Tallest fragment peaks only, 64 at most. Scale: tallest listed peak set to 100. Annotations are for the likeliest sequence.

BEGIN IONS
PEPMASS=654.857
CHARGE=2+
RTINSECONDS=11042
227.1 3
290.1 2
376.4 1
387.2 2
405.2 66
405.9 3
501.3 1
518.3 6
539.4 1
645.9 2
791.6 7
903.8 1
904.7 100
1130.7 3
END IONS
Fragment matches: 405.2 (y3); 518.3 (y4); 791.6 (b5); 904.7 (b6); 1130.7 (b8); 290.1 (y2-H2O); 387.2 (y3-H2O)
Possible sequences:
- [TMT6plex]-VITTFLPEC[Carbamidomethyl] (confidence 0.90)
Theoretical neutral mass: 1307.6998 Da; Matched intensity: 94%; Protein: Terminal uridylyltransferase 4 (TUT4, Q5TAX3); Location: 386-394; Precursor neutral mass: 1307.699 Da; Cleavage: one end was not made by the enzyme

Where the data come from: The sample was sourced from Homo sapiens. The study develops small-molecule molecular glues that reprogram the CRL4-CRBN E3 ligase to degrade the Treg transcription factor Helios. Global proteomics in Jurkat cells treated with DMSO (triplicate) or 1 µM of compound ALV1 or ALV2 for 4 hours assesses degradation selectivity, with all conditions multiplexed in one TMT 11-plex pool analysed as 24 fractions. Recorded for this sample: run type: fraction series; strain: Jurkat; material: cells; health: T-cell acute lymphoblastic leukemia cell line; time: 4 hours; tmt channels: vehicle (DMSO) x3, ALV1 1 µM, ALV2 1 µM; fraction: 11. Proteins were digested with trypsin. How were the spectra acquired? On Orbitrap Fusion Lumos, using CID. Fragment masses are of low resolution, good to about 0.5 m/z.